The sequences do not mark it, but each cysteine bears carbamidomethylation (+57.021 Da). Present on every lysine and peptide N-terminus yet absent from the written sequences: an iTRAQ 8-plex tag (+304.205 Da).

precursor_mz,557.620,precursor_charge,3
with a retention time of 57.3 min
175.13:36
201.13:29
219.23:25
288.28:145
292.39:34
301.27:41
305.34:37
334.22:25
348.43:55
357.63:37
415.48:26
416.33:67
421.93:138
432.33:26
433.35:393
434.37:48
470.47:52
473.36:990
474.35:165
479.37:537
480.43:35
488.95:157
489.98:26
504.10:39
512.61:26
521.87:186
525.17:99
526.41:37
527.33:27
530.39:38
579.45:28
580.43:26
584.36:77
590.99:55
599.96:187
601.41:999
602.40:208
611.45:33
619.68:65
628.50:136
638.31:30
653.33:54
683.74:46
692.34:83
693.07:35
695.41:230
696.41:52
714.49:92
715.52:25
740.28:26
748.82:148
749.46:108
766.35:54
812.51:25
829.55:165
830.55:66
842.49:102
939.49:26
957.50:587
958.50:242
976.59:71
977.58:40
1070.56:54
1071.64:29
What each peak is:
m/z 175.13: y1+
m/z 288.28: y2+
m/z 301.27: y5++
m/z 415.48: y7++
m/z 416.33: y3+
m/z 421.93: b4++
m/z 433.35: b1+
m/z 434.37: b1+ M+1
m/z 473.36: y4+
m/z 474.35: y4+ M+1
m/z 479.37: b5++
m/z 488.95: y8++
m/z 530.39: b2-H2O+
m/z 584.36: y5-NH3+
m/z 599.96: b7++
m/z 601.41: y5+
m/z 602.40: y5+ M+1
m/z 628.50: b8++
m/z 692.34: b9++
m/z 695.41: b3+
m/z 696.41: b3+ M+1
m/z 714.49: y6+
m/z 715.52: y6+ M+1
m/z 748.82: b10++
m/z 812.51: y7-NH3+
m/z 829.55: y7+
m/z 830.55: y7+ M+1
m/z 842.49: b4+
m/z 939.49: b5-H2O+
m/z 957.50: b5+
m/z 958.50: b5+ M+1
m/z 976.59: y8+
m/z 977.58: y8+ M+1
m/z 1070.56: b6+
m/z 1071.64: b6+ M+1
Peptide candidates:
1. QDFM(ox)DLQGQLR (99%)
PTMs: oxidation on M4; Explained intensity: 83%; Bond coverage: 9 of 10; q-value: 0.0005; Protein: Carnitine O-acetyltransferase (Crat, Q704S8); Protein positions: 127-137

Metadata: Sample species: Rattus rattus. Recorded for this sample: material: INS-1E insulinoma cells; strain: INS-1E. Digestion of the proteins employed trypsin. Peptides were fragmented with CID and the spectra were recorded on LTQ Orbitrap Velos. Low-resolution MS/MS; allow 0.5 m/z on fragment masses.